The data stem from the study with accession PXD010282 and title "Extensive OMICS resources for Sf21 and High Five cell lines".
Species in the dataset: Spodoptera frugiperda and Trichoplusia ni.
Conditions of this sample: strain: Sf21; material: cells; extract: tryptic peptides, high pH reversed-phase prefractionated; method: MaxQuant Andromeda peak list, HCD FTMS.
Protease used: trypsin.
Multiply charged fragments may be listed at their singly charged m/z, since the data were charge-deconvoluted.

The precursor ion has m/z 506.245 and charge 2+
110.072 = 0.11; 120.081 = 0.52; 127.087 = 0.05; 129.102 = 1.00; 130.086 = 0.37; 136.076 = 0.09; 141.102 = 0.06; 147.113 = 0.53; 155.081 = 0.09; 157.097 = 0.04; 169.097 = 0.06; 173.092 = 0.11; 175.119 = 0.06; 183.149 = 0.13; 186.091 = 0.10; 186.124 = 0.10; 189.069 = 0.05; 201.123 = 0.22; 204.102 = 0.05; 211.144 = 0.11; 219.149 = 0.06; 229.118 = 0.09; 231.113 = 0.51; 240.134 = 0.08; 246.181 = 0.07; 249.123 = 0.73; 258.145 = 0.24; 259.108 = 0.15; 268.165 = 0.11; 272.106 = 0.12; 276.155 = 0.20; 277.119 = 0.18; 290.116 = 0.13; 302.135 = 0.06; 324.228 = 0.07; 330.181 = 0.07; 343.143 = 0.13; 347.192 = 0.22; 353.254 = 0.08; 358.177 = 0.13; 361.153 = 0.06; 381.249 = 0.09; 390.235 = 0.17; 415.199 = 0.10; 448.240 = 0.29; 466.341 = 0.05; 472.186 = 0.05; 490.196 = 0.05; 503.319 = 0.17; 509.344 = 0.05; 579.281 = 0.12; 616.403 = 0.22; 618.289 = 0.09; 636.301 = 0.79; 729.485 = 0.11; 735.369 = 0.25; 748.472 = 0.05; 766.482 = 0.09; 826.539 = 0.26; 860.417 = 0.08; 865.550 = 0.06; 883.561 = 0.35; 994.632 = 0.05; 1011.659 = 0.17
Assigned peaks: y1 +K = 147.113, y2 +E = 276.155, y3 +A = 347.192, y4 +T = 448.240, y5 +M = 579.281, y6 +G = 636.301, y7 +V = 735.369, b2 +EF = 277.119, y1-H2O = 129.102, y1-NH3 = 130.086, y2-H2O = 258.145, y6-H2O = 618.289, b2-H2O = 259.108, b3-H2O = 358.177, b4-H2O = 415.199, a2 = 249.123, int TA-H2O = 155.081, int VG = 157.097, int TA = 173.092, int GM = 189.069, int GMT-H2O = 272.106, int GMT = 290.116, int TAE = 302.135, int GMTA = 361.153, imm(F) = 120.081
Candidate sequences:
  EFVGMTAEK 0.99
Modifications: none
Chemical formula: C44H70N10O15S
Calculated monoisotopic mass: 1010.4743 Da
Cleavages seen: 7 of 8
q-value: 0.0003